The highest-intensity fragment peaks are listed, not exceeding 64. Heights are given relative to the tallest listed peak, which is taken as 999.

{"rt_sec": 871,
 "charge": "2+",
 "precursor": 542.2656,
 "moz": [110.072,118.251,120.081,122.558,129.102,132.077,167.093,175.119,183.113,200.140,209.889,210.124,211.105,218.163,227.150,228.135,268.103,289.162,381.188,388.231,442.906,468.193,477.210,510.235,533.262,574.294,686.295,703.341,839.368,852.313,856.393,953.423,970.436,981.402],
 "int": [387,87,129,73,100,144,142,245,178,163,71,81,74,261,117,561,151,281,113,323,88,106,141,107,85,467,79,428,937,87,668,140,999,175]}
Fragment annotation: imm(H) 110.072, y1 175.119, a2 200.140, b2-H2O 210.124, b2-NH3 211.105, b2 228.135, internal-NH[+15.9949] 268.103, y2 289.162, b3 381.188, y3 388.231, y8-NH3++ 477.210, b4 510.235, precursor-H2O++ 533.262, y5 574.294, y6 703.341, y7-NH3 839.368, y7 856.393, y8 970.436
Assignment: INH[+15.9949]EGEVNR - 90%
Formula: C43H70N16O17
Calculated monoisotopic mass: 1082.5105 Da
Mass error: +5.7 ppm
Share of listed intensity explained: 76%
Bond coverage: 7 of 8
Observed mass: 1082.517 Da

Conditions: The sample was obtained from Homo sapiens. Proteolysis: trypsin. These are HCD spectra acquired on Q Exactive.